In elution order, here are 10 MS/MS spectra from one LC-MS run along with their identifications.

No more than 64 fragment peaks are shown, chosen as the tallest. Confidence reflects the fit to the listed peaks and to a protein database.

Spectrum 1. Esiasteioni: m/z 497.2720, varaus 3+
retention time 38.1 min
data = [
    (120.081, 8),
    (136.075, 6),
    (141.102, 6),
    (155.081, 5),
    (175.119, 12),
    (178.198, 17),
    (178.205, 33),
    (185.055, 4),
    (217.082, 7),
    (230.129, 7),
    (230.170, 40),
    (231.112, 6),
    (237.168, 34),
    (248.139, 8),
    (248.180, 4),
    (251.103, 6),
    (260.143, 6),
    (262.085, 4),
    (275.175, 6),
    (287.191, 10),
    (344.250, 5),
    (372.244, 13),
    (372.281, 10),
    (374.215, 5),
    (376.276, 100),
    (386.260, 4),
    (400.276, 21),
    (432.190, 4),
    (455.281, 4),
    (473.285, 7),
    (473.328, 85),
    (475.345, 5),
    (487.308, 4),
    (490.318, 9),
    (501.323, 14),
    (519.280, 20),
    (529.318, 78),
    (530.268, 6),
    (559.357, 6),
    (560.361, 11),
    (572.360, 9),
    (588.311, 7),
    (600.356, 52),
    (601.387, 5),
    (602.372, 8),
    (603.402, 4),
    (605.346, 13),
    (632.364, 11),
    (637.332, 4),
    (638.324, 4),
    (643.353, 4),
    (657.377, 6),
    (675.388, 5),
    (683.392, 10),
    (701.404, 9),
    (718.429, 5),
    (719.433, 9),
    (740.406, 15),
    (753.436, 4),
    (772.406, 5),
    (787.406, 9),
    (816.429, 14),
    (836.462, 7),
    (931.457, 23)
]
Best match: [+229.1629]-AAM[+15.9949]LAAQDVAQR (highly likely)
Bonds covered: 8 of 11 | Protein's organism: Mus musculus
Ions assigned: 175.119 -> y1, 374.215 -> y3, 473.285 -> y4, 588.311 -> y5, 787.406 -> y7, 372.244 -> b2, 519.280 -> b3, 632.364 -> b4, 455.281 -> b3-CH4SO, 344.250 -> a2, 230.170 -> tag ion

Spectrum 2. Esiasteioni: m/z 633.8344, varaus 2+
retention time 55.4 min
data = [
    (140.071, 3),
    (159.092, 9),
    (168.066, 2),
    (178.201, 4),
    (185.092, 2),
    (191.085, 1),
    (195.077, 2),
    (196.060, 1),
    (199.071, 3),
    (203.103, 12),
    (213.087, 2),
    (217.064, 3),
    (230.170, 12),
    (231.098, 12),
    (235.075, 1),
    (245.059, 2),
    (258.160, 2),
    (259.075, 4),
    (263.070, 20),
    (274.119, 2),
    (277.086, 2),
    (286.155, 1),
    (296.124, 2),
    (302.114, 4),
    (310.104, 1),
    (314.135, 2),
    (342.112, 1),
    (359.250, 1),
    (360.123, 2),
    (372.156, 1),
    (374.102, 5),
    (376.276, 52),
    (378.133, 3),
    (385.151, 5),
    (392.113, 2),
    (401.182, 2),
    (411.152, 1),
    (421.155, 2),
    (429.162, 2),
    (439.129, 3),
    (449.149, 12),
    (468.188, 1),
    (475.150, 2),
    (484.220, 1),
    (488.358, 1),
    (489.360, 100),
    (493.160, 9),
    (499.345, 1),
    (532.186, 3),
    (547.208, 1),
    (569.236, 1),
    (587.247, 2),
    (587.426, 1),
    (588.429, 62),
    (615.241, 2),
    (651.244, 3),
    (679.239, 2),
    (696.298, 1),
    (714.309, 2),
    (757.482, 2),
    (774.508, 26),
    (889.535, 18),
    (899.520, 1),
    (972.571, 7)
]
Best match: TEM[+15.9949]DWVLK[+229.1629] (almost certain)
Bonds covered: 6 of 7 | Protein's organism: Mus musculus
Ions assigned: 376.276 -> y1, 489.360 -> y2, 588.429 -> y3, 774.508 -> y4, 889.535 -> y5, 231.098 -> b2, 378.133 -> b3, 493.160 -> b4, 679.239 -> b5, 359.250 -> y1-NH3, 757.482 -> y4-NH3, 972.571 -> y6-CH4SO, 213.087 -> b2-H2O, 314.135 -> b3-CH4SO, 360.123 -> b3-H2O, 429.162 -> b4-CH4SO, 475.150 -> b4-H2O, 615.241 -> b5-CH4SO, 714.309 -> b6-CH4SO, 203.103 -> a2, 651.244 -> a5, 235.075 -> int(M[+15.9949]D-CO), 258.160 -> int(WV-CO), 259.075 -> int(EM[+15.9949]-H2O), 263.070 -> int(M[+15.9949]D), 274.119 -> int(DW-CO), 277.086 -> int(EM[+15.9949]), 286.155 -> int(WV), 302.114 -> int(DW), 374.102 -> int(EM[+15.9949]D-H2O), 392.113 -> int(EM[+15.9949]D), 401.182 -> int(DWV), 449.149 -> int(M[+15.9949]DW), 159.092 -> imm W, 230.170 -> tag ion

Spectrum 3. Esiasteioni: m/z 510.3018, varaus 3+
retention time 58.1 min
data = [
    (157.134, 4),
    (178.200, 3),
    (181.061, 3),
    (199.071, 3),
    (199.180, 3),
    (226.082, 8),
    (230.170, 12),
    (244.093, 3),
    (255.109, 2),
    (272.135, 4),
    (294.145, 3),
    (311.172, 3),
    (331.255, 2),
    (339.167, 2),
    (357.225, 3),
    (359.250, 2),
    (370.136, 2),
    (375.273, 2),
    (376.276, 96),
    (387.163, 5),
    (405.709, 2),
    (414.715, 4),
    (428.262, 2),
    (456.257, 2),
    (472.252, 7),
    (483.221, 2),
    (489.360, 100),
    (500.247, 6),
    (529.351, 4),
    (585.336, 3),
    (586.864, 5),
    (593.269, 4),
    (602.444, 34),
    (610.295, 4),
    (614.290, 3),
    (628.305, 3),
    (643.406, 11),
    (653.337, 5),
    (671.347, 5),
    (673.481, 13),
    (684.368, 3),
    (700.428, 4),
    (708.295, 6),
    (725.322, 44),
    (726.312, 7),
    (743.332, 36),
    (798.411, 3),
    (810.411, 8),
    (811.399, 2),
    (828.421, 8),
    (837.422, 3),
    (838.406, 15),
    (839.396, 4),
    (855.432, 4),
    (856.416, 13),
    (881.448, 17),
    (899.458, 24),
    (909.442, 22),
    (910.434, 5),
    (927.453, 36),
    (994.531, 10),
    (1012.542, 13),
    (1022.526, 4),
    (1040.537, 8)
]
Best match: ENLDRDIALLK[+229.1629] (almost certain)
Bonds covered: 10 of 10
Ions assigned: 376.276 -> y1, 489.360 -> y2, 602.444 -> y3, 673.481 -> y4, 529.351 -> y7++, 586.864 -> y8++, 643.406 -> y9++, 700.428 -> y10++, 244.093 -> b2, 628.305 -> b5, 743.332 -> b6, 856.416 -> b7, 927.453 -> b8, 1040.537 -> b9, 359.250 -> y1-NH3, 226.082 -> b2-H2O, 339.167 -> b3-H2O, 610.295 -> b5-H2O, 725.322 -> b6-H2O, 726.312 -> b6-NH3, 838.406 -> b7-H2O, 839.396 -> b7-NH3, 909.442 -> b8-H2O, 910.434 -> b8-NH3, 1022.526 -> b9-H2O, 828.421 -> a7, 899.458 -> a8, 1012.542 -> a9, 272.135 -> int(DR), 387.163 -> int(DRD), 456.257 -> int(RDIA), 500.247 -> int(LDRD), 230.170 -> tag ion

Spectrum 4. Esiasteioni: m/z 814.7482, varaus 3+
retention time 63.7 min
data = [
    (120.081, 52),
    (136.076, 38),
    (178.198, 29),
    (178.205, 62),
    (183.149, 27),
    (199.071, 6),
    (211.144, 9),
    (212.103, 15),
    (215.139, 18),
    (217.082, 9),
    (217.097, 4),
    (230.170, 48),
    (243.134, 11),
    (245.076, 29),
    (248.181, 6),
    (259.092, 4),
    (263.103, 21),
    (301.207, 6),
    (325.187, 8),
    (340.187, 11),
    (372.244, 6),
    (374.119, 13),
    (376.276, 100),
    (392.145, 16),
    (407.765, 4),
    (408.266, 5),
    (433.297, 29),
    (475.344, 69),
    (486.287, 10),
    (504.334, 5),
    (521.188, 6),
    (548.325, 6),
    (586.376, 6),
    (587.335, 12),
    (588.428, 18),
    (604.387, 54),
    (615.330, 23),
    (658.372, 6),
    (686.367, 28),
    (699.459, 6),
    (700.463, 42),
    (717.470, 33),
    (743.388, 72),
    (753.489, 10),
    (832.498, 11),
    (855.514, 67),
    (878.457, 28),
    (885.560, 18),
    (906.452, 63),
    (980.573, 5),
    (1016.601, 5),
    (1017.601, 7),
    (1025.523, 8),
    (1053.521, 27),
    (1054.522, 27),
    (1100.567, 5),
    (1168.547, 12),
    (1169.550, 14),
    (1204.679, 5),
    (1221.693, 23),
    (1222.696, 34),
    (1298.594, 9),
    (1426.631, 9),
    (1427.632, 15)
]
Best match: [+229.1629]-AANEAGYFN[+0.9840]EEMAPIEVK[+229.1629] (almost certain)
Bonds covered: 16 of 17 | Protein's organism: Mus musculus
Ions assigned: 376.276 -> y1, 475.344 -> y2, 604.387 -> y3, 717.470 -> y4, 407.765 -> y5++, 885.560 -> y6, 1016.601 -> y7, 301.207 -> b1, 372.244 -> b2, 486.287 -> b3, 615.330 -> b4, 686.367 -> b5, 743.388 -> b6, 906.452 -> b7, 1053.521 -> b8, 1168.547 -> b9, 1426.631 -> b11, 586.376 -> y3-H2O, 699.459 -> y4-H2O, 587.335 -> a4, 658.372 -> a5, 878.457 -> a7, 1025.523 -> a8, 183.149 -> int(PI-CO), 211.144 -> int(PI), 215.139 -> int(IE-CO), 217.082 -> int(N[+0.9840]E-CO), 243.134 -> int(IE), 245.076 -> int(N[+0.9840]E), 259.092 -> int(EE), 263.103 -> int(FN[+0.9840]), 340.187 -> int(PIE), 374.119 -> int(N[+0.9840]EE), 392.145 -> int(FN[+0.9840]E), 521.188 -> int(FN[+0.9840]EE), 120.081 -> imm F, 136.076 -> imm Y, 230.170 -> tag ion, 1054.522 -> b8 M+1, 1169.550 -> b9 M+1, 1427.632 -> b11 M+1

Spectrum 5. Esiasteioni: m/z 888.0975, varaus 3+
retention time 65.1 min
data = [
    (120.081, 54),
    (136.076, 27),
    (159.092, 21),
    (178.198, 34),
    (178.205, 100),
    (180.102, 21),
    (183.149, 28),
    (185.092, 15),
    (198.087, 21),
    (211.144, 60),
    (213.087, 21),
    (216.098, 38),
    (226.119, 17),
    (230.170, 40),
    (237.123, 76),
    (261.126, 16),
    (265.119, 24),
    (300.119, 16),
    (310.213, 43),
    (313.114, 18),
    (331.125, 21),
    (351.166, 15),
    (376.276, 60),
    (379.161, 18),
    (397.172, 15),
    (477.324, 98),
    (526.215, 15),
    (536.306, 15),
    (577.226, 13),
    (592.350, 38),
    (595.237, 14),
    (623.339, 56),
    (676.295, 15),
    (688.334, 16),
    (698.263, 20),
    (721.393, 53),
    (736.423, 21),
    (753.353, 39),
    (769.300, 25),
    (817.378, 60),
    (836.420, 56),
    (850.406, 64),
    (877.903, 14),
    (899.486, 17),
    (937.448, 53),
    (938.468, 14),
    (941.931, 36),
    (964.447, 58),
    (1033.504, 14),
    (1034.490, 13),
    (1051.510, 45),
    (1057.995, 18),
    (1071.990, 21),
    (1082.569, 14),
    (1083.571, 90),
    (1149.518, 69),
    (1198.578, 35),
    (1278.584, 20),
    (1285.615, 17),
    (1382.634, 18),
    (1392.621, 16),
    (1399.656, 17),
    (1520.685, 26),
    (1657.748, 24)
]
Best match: TYNTDVPLVLM[+15.9949]NSFNTDEDTK[+229.1629] (highly likely) or TYNTDVP[+15.9949]LVLMNSFNTDEDTK[+229.1629] (less likely)
The peaks do not settle the modification site.
Bonds covered: 12 of 20 | Protein's organism: Mus musculus
Ions assigned (first sequence): 376.276 -> y1, 477.324 -> y2, 592.350 -> y3, 721.393 -> y4, 836.420 -> y5, 1051.510 -> y7, 1198.578 -> y8, 1285.615 -> y9, 1399.656 -> y10, 265.119 -> b2, 379.161 -> b3, 595.237 -> b5, 1033.504 -> y7-H2O, 1034.490 -> y7-NH3, 1382.634 -> y10-NH3, 577.226 -> b5-H2O, 676.295 -> b6-H2O, 237.123 -> a2, 351.166 -> a3, 310.213 -> int(VPL), 313.114 -> int(NTD-H2O), 331.125 -> int(NTD), 120.081 -> imm F, 136.076 -> imm Y, 230.170 -> tag ion

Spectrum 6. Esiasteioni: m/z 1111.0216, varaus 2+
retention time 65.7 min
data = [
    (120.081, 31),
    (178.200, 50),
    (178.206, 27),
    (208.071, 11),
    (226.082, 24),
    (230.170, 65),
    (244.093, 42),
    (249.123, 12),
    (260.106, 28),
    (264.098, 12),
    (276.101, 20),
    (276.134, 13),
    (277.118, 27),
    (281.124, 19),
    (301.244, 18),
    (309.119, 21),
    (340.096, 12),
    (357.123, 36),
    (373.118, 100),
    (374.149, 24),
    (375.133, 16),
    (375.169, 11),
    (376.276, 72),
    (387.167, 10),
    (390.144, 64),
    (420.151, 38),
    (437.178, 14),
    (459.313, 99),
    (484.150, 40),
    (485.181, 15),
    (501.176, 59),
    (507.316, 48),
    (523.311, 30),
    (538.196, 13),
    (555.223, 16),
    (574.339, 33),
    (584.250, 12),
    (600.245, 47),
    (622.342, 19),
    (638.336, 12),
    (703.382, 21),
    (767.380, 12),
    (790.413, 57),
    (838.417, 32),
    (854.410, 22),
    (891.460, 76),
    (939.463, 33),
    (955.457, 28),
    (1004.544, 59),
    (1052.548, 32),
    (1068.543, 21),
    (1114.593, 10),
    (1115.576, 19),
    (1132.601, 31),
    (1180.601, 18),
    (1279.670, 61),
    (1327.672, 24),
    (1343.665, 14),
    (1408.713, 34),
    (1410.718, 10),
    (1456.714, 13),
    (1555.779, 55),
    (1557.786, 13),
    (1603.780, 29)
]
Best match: ENM[+15.9949]QVFEFQLTSEDMK[+229.1629] (highly likely)
Bonds covered: 11 of 15 | Protein's organism: Mus musculus
Ions assigned: 376.276 -> y1, 507.316 -> y2, 622.342 -> y3, 838.417 -> y5, 939.463 -> y6, 1052.548 -> y7, 1180.601 -> y8, 1327.672 -> y9, 1456.714 -> y10, 1603.780 -> y11, 244.093 -> b2, 226.082 -> b2-H2O, 373.118 -> b3-H2O, 501.176 -> b4-H2O, 600.245 -> b5-H2O, 375.169 -> int(M[+15.9949]QV), 390.144 -> int(NM[+15.9949]Q), 120.081 -> imm F, 230.170 -> tag ion

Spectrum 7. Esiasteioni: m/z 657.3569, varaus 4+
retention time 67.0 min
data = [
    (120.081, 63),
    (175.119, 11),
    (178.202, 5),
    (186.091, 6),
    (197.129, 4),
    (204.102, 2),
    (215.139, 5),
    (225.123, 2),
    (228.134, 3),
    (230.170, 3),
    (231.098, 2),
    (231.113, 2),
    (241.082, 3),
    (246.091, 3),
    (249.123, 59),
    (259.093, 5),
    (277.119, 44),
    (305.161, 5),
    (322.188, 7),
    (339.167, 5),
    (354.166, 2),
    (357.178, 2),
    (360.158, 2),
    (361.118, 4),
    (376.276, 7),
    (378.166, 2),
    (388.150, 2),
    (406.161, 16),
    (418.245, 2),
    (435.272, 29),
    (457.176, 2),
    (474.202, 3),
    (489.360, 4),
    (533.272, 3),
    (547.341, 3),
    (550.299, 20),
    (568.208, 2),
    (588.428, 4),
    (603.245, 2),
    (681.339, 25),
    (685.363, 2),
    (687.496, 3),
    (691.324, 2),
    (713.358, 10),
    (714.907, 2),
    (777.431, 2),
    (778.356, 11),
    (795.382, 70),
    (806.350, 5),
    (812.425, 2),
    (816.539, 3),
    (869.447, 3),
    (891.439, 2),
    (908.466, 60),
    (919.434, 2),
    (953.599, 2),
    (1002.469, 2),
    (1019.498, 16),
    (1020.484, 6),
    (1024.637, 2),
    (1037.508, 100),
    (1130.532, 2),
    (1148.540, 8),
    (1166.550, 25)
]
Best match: QRVEAEVGESLFQEAHEVVLK[+229.1629] (almost certain)
Bonds covered: 11 of 20 | Protein's organism: Mus musculus
Ions assigned: 376.276 -> y1, 489.360 -> y2, 588.428 -> y3, 687.496 -> y4, 816.539 -> y5, 953.599 -> y6, 1024.637 -> y7, 714.907 -> y10++, 713.358 -> b6, 812.425 -> b7, 869.447 -> b8, 685.363 -> a6, 120.081 -> imm F, 230.170 -> tag ion

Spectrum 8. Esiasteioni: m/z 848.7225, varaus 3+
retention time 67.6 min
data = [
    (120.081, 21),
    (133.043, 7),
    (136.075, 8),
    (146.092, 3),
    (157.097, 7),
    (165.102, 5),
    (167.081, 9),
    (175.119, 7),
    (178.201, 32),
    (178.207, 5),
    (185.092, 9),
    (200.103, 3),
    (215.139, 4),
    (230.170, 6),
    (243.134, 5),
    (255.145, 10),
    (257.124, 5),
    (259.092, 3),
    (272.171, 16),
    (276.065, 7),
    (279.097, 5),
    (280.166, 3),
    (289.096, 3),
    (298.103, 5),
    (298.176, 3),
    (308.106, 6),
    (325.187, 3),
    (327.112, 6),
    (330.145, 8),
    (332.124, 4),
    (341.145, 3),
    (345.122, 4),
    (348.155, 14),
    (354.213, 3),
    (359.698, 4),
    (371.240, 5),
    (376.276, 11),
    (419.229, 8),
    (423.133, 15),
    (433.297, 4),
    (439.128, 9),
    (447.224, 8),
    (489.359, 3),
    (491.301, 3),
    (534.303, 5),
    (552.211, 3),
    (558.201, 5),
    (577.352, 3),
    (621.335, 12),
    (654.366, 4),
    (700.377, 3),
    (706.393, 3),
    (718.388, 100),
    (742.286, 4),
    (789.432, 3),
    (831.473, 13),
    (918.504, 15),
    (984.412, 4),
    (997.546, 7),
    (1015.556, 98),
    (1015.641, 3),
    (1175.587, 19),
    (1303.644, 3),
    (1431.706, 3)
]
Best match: GVFC[+57.0215]DYLEEGAQC[+57.0215]PSLPSYVPR (almost certain)
Bonds covered: 15 of 21 | Protein's organism: Mus musculus
Ions assigned: 175.119 -> y1, 272.171 -> y2, 371.240 -> y3, 534.303 -> y4, 621.335 -> y5, 718.388 -> y6, 359.698 -> y6++, 831.473 -> y7, 918.504 -> y8, 1015.556 -> y9, 1175.587 -> y10, 1303.644 -> y11, 1431.706 -> y13, 157.097 -> b2, 742.286 -> b6, 984.412 -> b8, 255.145 -> y2-NH3, 354.213 -> y3-NH3, 700.377 -> y6-H2O, 997.546 -> y9-H2O, 167.081 -> int(PS-H2O), 185.092 -> int(PS), 200.103 -> int(AQ), 215.139 -> int(LE-CO), 243.134 -> int(LE), 257.124 -> int(GAQ), 259.092 -> int(EE), 276.065 -> int(C[+57.0215]D), 279.097 -> int(DY), 280.166 -> int(PSL-H2O), 289.096 -> int(QC[+57.0215]), 298.176 -> int(PSL), 308.106 -> int(FC[+57.0215]), 327.112 -> int(C[+57.0215]PS-H2O), 330.145 -> int(PSY-H2O), 345.122 -> int(C[+57.0215]PS), 348.155 -> int(PSY), 423.133 -> int(FC[+57.0215]D), 439.128 -> int(C[+57.0215]DY), 447.224 -> int(PSYV), 552.211 -> int(C[+57.0215]DYL), 120.081 -> imm F, 133.043 -> imm C(cam), 136.075 -> imm Y

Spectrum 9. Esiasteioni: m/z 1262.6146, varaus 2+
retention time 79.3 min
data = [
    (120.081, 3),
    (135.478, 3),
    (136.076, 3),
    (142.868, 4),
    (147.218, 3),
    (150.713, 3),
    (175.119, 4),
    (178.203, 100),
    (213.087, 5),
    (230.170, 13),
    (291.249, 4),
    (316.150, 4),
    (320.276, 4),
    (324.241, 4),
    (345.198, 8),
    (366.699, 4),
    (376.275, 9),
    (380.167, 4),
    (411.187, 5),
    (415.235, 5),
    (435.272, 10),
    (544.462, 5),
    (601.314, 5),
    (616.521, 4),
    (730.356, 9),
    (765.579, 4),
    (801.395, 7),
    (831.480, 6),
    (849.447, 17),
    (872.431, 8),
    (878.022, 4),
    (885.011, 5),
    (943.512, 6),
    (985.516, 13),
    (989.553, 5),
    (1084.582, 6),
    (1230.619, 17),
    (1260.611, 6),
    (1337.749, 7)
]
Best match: [+229.1629]-DQQEAALVDM[+15.9949]VNDGLEDLFR isolated at M+1 (almost certain)
Bonds covered: 10 of 19 | Protein's organism: Mus musculus
Ions assigned: 175.119 -> y1, 435.272 -> y3, 849.447 -> y7, 345.198 -> b1, 601.314 -> b3, 730.356 -> b4, 801.395 -> b5, 872.431 -> b6, 985.516 -> b7, 1084.582 -> b8, 120.081 -> imm F, 230.170 -> tag ion

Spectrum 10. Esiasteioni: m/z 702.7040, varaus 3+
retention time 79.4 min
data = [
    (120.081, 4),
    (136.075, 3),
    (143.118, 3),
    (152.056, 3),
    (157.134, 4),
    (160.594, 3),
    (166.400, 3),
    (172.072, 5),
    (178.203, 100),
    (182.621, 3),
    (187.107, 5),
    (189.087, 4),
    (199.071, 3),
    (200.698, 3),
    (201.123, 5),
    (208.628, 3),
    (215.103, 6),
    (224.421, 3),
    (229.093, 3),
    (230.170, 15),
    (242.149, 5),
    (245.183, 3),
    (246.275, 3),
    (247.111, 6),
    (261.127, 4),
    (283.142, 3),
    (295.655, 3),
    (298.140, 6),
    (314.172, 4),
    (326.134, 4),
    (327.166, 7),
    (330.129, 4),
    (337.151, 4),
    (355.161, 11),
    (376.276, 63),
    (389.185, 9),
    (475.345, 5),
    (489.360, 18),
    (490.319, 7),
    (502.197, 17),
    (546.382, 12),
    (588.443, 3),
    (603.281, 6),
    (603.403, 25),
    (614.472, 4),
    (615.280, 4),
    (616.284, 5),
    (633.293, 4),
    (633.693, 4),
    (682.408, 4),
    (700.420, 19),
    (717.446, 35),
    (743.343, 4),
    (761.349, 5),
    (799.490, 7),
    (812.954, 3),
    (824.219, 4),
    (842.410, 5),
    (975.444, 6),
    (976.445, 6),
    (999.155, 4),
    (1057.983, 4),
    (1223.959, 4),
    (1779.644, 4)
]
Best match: EGSVM[+15.9949]LQVDVDTVNGGLK[+229.1629] (highly likely)
Bonds covered: 8 of 17 | Protein's organism: Mus musculus
Ions assigned: 376.276 -> y1, 489.360 -> y2, 245.183 -> y2++, 546.382 -> y3, 603.403 -> y4, 717.446 -> y5, 633.293 -> b6, 761.349 -> b7, 975.444 -> b9, 700.420 -> y5-NH3, 799.490 -> y6-NH3, 355.161 -> b4-H2O, 502.197 -> b5-H2O, 615.280 -> b6-H2O, 743.343 -> b7-H2O, 842.410 -> b8-H2O, 172.072 -> int(NG), 187.107 -> int(SV), 201.123 -> int(TV), 215.103 -> int(VD), 229.093 -> int(NGG), 242.149 -> int(LQ), 247.111 -> int(VM[+15.9949]), 261.127 -> int(M[+15.9949]L), 314.172 -> int(VDV), 330.129 -> int(DVD), 389.185 -> int(M[+15.9949]LQ), 230.170 -> tag ion, 976.445 -> b9 M+1

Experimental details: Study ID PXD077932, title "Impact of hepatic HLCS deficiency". The sample was taken from Mus musculus. The sample: run type: fraction series; material: liver; genotype: Hlcs floxed; time: 24 h fasted; tmt mix: eGFP-injected control and iCre-injected Hlcs liver knockout; fraction: 19. Digestion enzyme: trypsin. Fragmentation by HCD; spectra measured on Orbitrap Fusion Lumos.